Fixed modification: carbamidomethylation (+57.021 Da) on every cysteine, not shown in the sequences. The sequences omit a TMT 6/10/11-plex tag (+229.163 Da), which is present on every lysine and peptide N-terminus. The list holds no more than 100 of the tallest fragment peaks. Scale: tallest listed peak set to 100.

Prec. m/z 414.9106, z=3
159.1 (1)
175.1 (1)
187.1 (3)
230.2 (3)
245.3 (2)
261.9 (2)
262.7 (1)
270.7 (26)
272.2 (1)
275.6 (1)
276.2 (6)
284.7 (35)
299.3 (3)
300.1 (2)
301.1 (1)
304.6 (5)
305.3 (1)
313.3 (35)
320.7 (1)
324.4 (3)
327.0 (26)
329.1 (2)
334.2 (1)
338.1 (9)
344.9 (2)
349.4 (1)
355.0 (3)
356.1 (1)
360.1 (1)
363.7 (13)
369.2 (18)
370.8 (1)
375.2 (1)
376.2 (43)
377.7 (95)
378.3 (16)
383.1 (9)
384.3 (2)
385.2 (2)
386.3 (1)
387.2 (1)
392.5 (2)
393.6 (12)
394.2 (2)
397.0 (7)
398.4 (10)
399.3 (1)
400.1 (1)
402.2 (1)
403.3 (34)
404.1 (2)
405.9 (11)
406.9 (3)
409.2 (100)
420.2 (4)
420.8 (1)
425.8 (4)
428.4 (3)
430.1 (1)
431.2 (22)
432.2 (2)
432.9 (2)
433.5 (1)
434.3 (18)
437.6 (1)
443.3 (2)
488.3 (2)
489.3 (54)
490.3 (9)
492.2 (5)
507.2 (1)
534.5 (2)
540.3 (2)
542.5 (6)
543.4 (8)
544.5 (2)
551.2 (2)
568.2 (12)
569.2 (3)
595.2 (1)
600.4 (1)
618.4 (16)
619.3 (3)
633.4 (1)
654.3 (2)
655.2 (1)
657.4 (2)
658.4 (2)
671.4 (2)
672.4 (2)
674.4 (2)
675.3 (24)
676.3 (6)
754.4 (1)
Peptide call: SNHGEIK
Confidence: high
Mass error: -2.7 ppm
Bonds covered: 5 of 6
Cleavage: one end was not made by the enzyme
Labelled peaks:
- b3^2, 284.7
- b4^2, 313.3
- y4^2, 338.1
- y1, 376.2
- b5^2, 377.7
- a2, 403.3
- p-H2O^3, 409.2
- b2, 431.2
- b2+i, 432.2
- b6^2, 434.3
- y2, 489.3
- y2+i, 490.3
- a3, 540.3
- b3-NH3, 551.2
- b3, 568.2
- b3+i, 569.2
- y3, 618.4
- y3+i, 619.3
- y4-NH3, 658.4
- y4, 675.3
- y4+i, 676.3

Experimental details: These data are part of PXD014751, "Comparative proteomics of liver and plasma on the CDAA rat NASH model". The sample was sourced from Rattus norvegicus. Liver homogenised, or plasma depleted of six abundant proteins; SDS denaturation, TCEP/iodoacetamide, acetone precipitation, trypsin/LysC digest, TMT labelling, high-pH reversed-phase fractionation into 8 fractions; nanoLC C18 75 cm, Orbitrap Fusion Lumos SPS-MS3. Recorded for this sample: strain: Han Wistar (RjHan:WI); time: 12 weeks on diet; diet: CDAA and CSAA animals mixed in one TMT plex. Protease: trypsin. Which instrument and fragmentation? Orbitrap Fusion Lumos and CID. Fragment masses are of low resolution, good to about 0.5 m/z.